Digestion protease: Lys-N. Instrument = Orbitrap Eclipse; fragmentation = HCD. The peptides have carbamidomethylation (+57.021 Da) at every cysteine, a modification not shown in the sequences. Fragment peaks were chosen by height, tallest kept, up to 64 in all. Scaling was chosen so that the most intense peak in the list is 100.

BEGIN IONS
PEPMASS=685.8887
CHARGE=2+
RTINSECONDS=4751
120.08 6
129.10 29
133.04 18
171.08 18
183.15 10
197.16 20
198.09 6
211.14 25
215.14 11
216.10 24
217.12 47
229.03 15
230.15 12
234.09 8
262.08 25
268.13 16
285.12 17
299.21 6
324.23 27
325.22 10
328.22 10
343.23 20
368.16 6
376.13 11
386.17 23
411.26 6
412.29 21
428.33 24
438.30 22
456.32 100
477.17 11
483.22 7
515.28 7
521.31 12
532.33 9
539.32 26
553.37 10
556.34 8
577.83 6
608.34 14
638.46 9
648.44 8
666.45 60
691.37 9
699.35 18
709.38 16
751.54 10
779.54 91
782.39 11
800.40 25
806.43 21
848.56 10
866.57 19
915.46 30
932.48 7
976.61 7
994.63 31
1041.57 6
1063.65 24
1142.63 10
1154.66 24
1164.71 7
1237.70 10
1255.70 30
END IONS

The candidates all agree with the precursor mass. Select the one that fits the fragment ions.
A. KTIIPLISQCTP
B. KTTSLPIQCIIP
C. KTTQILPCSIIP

The peptide is KTIIPLISQCTP (A). b and y ions with a match: 13 for A, 4 for B and 4 for C.

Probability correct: 0.99
Fragment assignments:
m/z 133.04: immonium C(cam)
m/z 183.15: internal-IP-CO
m/z 198.09: internal-SQ-H2O
m/z 211.14: internal-IP
m/z 215.14: internal-TI
m/z 216.10: internal-SQ
m/z 217.12: y2
m/z 230.15: b2
m/z 234.09: internal-CT-CO
m/z 262.08: internal-CT
m/z 324.23: internal-IIP
m/z 325.22: b3-H2O
m/z 328.22: internal-TII
m/z 343.23: b3
m/z 376.13: internal-SQC
m/z 411.26: internal-PLIS
m/z 428.33: a4
m/z 438.30: b4-H2O
m/z 456.32: b4
m/z 477.17: internal-SQCT
m/z 539.32: internal-PLISQ
m/z 553.37: b5
m/z 577.83: b10 2+
m/z 638.46: a6
m/z 648.44: b6-H2O
m/z 666.45: b6
m/z 699.35: internal-PLISQC
m/z 751.54: a7
m/z 779.54: b7
m/z 800.40: y7-H2O
m/z 848.56: b8-H2O
m/z 866.57: b8
m/z 915.46: y8
m/z 976.61: b9-H2O
m/z 994.63: b9
m/z 1154.66: b10
m/z 1237.70: b11-H2O
m/z 1255.70: b11